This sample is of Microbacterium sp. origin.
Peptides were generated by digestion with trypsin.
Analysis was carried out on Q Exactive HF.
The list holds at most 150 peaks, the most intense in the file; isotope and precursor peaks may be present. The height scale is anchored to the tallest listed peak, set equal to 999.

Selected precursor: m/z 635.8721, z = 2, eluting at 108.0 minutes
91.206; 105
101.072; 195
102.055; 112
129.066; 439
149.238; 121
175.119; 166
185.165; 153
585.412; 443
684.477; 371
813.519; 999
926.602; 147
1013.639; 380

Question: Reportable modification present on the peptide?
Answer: No reportable modification.

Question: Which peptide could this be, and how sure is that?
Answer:
1. GAESIEVLALLR, 0.99

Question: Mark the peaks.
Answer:
813.519	y7+
585.412	y5+
129.066	b2+
1013.639	y9+
684.477	y6+
101.072	a2+
175.119	y1+
926.602	y8+
102.055	imm E